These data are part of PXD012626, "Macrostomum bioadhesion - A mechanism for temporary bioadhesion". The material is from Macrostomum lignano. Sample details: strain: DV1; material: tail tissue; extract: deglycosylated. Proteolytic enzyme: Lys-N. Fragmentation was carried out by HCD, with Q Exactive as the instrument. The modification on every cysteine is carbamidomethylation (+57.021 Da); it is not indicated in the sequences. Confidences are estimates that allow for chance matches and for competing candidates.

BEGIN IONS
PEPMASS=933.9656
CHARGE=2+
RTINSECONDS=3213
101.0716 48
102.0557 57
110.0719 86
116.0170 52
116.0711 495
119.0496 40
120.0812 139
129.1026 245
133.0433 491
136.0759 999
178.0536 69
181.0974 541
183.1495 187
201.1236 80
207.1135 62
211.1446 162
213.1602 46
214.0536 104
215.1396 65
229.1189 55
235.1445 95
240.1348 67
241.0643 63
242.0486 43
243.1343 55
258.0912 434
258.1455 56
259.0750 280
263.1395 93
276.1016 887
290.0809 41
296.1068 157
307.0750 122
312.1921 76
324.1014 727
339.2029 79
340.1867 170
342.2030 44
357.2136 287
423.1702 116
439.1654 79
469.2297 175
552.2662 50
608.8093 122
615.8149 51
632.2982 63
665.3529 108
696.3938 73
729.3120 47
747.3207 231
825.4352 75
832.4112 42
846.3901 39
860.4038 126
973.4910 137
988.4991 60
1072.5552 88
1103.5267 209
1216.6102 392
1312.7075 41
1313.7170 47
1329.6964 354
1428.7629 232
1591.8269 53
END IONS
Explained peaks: y_1 = 116.0711, y_2 = 276.1016, y_3 = 439.1654, b_2 = 258.1455, b_3 = 357.2136, b_6 = 696.3938, b_7 = 825.4352, b_8 = 988.4991, b_9 = 1103.5267, b_9^2 = 552.2662, b_10 = 1216.6102, b_10^2 = 608.8093, b_11 = 1329.6964, b_11^2 = 665.3529, b_12 = 1428.7629, b_13 = 1591.8269, y_2-H2O = 258.0912, b_2-H2O = 240.1348, b_3-H2O = 339.2029, b_3-NH3 = 340.1867, int(PL-CO) = 183.1495, int(EV-CO) = 201.1236, int(PL) = 211.1446, int(LV) = 213.1602, int(LE-CO) = 215.1396, int(EV) = 229.1189, int(VY-CO) = 235.1445, int(LE) = 243.1343, int(VY) = 263.1395, int(YC-CO) = 296.1068, int(YC) = 324.1014, int(DLL) = 342.2030, int(VYC) = 423.1702, int(PLEE) = 469.2297, int(PLEEYD) = 747.3207, imm. E = 102.0557, imm. C(cam) = 133.0433, imm. Y = 136.0759
Top hit: KEVPLEEYDLLVYCP
Confidence: 99%
Not ruled out: -
Molecular formula: C86H131N17O27S
Calculated mass: 1865.9121 Da
From protein: Uncharacterized protein (BOX15_Mlig030311g1, A0A267EQS8)
Location: 138-152
Organism: Macrostomum lignano
Observed mass: 1865.917 Da
Order not shown by the fragments: K1-E2, P4-E6